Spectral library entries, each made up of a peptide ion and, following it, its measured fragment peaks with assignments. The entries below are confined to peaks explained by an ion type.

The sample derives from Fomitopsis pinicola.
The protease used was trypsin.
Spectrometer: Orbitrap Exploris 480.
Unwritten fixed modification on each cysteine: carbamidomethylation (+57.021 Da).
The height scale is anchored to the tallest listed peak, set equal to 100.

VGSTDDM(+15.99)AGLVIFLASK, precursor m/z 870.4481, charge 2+
```text
* 120.081(43) "imm F"
* 129.103(59) "a2+"
* 147.112(41) "y1+"
* 157.097(31) "b2+"
* 234.145(56) "y2+"
* 305.184(67) "y3+"
* 418.268(27) "y4+"
* 565.334(100) "y5+"
* 678.420(48) "y6+"
* 947.598(77) "y9+"
* 1018.627(72) "y10+"
* 1175.544(30) "b12+"
```
How sure: 99%

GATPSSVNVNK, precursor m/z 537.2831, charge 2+
```text
* 129.102(73) "y1-H2O+"
* 147.114(38) "y1+"
* 230.112(36) "b3+"
* 261.157(34) "y2+"
* 422.730(54) "y8++"
* 660.374(38) "y6+"
* 747.406(57) "y7+"
* 844.458(100) "y8+"
```
How sure: 99%

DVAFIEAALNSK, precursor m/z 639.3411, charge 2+
```text
* 120.081(100) "imm F"
* 129.103(20) "y1-H2O+"
* 147.114(16) "y1+"
* 187.108(86) "a2+"
* 191.119(18) "internal AF-CO"
* 215.103(96) "b2+"
* 219.114(22) "internal AF"
* 228.133(13) "internal LN"
* 286.139(68) "b3+"
* 348.184(16) "y3+"
* 433.207(13) "b4+"
* 461.270(14) "y4+"
* 603.348(26) "y6+"
* 732.386(54) "y7+"
* 845.471(57) "y8+"
* 992.549(26) "y9+"
* 1063.582(22) "y10+"
```
How sure: 99%

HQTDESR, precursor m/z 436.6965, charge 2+
```text
* 158.093(24) "y1-NH3+"
* 175.119(100) "y1+"
* 245.124(16) "y2-NH3+"
* 249.099(31) "b2-NH3+"
* 262.151(60) "y2+"
* 266.125(49) "b2+"
* 391.196(44) "y3+"
* 506.221(25) "y4+"
* 607.267(87) "y5+"
* 717.315(36) "y6-H2O+"
* 718.310(36) "y6-NH3+"
* 735.322(88) "y6+"
```
How sure: 99%